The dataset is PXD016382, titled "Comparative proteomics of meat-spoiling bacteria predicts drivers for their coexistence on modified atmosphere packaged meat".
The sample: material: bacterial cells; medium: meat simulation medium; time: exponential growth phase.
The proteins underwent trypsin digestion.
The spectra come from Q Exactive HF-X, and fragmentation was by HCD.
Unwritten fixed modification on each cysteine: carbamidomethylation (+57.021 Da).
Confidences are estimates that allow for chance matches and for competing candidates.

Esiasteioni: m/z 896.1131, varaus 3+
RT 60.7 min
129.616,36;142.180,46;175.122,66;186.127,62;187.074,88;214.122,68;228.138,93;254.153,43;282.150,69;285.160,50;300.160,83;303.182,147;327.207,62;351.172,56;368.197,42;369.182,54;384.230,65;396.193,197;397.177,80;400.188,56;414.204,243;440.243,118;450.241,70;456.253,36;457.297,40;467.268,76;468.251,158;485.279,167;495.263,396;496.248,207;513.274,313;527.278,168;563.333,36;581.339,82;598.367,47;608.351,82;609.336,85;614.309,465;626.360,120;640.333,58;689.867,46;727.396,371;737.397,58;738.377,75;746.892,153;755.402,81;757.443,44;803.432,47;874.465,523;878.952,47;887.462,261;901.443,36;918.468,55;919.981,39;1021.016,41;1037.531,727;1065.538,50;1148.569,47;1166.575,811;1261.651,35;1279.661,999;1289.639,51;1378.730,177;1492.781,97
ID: ADVQTMAMGMAASM[Oxidation]GSFLLTAGAPGKR, moderate, 65%; or ADVQTMAMGM[Oxidation]AASMGSFLLTAGAPGKR, very low, 25%
The doubt is over which residue is modified.
From protein: ATP-dependent Clp protease proteolytic subunit (clpP, A0A1D2LGV8); Protein positions: 86-112; Taxon: Brochothrix thermosphacta; Precursor neutral mass: 2685.317 Da
Peak annotations, assuming the first: 175.122 y1 +R, 457.297 y4 +PGK, 757.443 y8, 919.981 y19(2+), 1021.016 y21(2+) +AM, 187.074 b2 +AD, 414.204 b4 +VQ, 396.193 b4-18, 397.177 b4-17
Probable second peptide in the scan: EGLNVLEYFISSHGAR (2+), giving 300.160 b3, 303.182 y3, 440.243 y4, 513.274 b5, 527.278 y5, 614.309 y6, 626.360 b6, 727.396 y7, 755.402 b7, 874.465 y8, 918.468 b8, 1037.531 y9, 1065.538 b9, 1166.575 y10, 1279.661 y11, 1378.730 y12, 1492.781 y13